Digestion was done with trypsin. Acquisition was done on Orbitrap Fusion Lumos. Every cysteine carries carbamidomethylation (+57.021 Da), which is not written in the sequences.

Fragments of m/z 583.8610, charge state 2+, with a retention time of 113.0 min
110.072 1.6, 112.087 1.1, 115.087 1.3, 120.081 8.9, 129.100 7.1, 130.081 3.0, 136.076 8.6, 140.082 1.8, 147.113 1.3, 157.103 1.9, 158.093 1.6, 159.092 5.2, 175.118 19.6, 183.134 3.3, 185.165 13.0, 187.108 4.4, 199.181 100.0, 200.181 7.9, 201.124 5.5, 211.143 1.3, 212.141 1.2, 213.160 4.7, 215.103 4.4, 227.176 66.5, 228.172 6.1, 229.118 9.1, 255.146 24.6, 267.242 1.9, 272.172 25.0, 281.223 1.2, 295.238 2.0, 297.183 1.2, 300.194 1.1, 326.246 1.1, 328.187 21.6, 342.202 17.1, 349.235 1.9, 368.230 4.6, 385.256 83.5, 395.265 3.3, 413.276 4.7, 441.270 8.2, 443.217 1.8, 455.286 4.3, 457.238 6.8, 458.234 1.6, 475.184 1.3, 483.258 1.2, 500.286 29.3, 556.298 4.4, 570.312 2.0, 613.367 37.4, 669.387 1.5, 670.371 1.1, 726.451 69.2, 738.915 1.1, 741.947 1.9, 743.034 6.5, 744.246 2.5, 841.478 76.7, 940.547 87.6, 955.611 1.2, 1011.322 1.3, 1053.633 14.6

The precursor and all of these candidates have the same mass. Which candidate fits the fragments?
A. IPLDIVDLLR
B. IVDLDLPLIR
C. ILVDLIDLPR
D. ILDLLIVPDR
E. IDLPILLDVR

C
The matched b and y ions number 3 for A, 8 for B, 12 for C, 6 for D and 4 for E.

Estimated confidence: secure, 99%
Annotated peaks: 112.09 immonium R-NH3 | 158.09 y1-NH3 | 175.12 y1 | 185.17 internal LV-CO | 187.11 internal VD-CO | 199.18 a2 | 201.12 internal DL-CO | 211.14 internal LP | 213.16 internal LV | 215.10 internal VD | 227.18 b2 | 229.12 internal DL | 255.15 y2-NH3 | 272.17 y2 | 326.25 b3 | 328.19 internal LVD | 342.20 internal DLI | 368.23 y3-NH3 | 385.26 y3 | 413.28 a4 | 441.27 b4 | 455.29 internal LIDL | 483.26 y4-NH3 | 500.29 y4 | 613.37 y5 | 726.45 y6 | 841.48 y7 | 940.55 y8 | 1053.63 y9